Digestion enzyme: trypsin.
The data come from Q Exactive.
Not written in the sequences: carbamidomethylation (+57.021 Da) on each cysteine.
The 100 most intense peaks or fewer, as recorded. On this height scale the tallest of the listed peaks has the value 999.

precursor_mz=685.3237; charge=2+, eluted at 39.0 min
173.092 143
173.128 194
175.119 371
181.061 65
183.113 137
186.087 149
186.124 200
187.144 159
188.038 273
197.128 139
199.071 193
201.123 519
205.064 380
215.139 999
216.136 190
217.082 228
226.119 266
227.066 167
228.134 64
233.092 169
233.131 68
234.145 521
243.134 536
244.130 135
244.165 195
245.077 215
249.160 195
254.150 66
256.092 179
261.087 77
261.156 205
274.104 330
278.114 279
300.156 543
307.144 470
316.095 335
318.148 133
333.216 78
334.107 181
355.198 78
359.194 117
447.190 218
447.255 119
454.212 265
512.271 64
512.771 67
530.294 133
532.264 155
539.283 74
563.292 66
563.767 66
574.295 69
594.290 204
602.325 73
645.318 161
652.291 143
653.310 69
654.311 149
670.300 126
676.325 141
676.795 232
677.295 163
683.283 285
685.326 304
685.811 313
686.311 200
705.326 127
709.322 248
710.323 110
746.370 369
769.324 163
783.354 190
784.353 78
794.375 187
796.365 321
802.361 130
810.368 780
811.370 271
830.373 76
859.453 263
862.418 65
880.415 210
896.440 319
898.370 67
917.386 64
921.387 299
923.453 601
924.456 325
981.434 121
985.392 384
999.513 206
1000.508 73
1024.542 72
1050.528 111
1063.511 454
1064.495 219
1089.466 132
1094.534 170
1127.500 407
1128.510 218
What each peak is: y2+ +SK = 234.15, y3+ +V = 333.22, y4+ +N = 447.26, y5+ +M[Oxidation] = 594.29, y6+ +D = 709.32, y7+ +T = 810.37, y8+ +L = 923.45, y10+ +GM[Oxidation] = 1127.50, b2+ +LE = 243.13, b3+ +G = 300.16, b4+ +M[Oxidation] = 447.19, y2-H2O+ = 216.14, y5-CH4SO+ = 530.29, y6-CH4SO+ = 645.32, y7-CH4SO+ = 746.37, y8-CH4SO+ = 859.45, y10-CH4SO+ = 1063.51, a2+ = 215.14, precursor-H2O++ = 676.33, internal EGM[Oxidation]-H2O = 316.10, internal GM[Oxidation]L = 318.15, internal EGM[Oxidation] = 334.11, y6+ iso1 = 710.32, y7+ iso1 = 811.37, y8+ iso1 = 924.46, y10+ iso1 = 1128.51
Call: LEGM[Oxidation]LTDM[Oxidation]NVSK, very high
Precursor mass error: +4.6 ppm
Matched intensity: 39%
Bonds covered: 9 of 11
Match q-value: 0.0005
Order not fixed by the main ion series: L1-E2, S11-K12